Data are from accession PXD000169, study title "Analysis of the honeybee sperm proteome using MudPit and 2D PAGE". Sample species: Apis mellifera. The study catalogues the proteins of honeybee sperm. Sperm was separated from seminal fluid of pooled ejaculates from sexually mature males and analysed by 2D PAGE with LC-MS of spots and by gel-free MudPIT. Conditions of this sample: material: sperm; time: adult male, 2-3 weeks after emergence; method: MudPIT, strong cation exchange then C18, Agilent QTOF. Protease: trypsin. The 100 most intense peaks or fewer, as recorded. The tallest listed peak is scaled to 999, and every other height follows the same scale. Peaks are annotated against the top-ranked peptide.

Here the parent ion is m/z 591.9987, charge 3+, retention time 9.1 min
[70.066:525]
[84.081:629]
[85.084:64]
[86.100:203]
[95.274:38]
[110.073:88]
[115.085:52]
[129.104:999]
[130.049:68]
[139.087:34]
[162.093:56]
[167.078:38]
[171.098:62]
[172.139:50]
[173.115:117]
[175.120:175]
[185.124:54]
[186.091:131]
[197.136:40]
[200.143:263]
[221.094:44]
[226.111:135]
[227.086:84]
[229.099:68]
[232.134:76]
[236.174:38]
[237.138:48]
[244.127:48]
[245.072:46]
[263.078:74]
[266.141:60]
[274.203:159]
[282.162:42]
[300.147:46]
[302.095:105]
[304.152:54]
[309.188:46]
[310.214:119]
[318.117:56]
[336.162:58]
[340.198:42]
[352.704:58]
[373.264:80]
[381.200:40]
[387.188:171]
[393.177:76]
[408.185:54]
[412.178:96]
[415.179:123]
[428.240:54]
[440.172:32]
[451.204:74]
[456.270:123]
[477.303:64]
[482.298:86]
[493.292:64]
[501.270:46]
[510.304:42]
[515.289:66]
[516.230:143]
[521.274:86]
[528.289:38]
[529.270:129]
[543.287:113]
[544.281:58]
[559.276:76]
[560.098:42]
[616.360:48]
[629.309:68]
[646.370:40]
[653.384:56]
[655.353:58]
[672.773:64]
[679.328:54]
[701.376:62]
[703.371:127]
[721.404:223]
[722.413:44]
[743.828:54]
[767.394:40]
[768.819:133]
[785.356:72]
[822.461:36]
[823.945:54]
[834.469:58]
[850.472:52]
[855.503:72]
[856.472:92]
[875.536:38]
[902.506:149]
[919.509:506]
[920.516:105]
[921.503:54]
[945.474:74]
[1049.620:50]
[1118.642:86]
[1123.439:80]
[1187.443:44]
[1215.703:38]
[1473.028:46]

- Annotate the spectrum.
  - imm K-NH3, 84.081
- imm P, 70.066
- y8, 919.509
- y6, 721.404
- y1, 175.120
- y8-NH3, 902.506
- b2-H2O, 226.111
- int. DEGL, 415.179
- b5, 543.287
- int. DEG, 302.095
- y8 13C, 920.516
- b4-H2O, 412.178
- imm H, 110.073
- y10, 1118.642
- y3, 373.264
- b8, 855.503
- y9-H2O 2+, 515.289
- imm K-NH3 13C, 85.084
- y4-NH3, 493.292
- b13 2+, 701.376
- y6-NH3 2+, 352.704
- b8 2+, 428.240
- b2, 244.127
- y11 2+, 616.360
- y6 13C, 722.413
- y4, 510.304
- y7, 822.461

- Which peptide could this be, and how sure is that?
  KDEGLIAKPTPNHVVR
Conf.: 90%
Alternatives: nothing close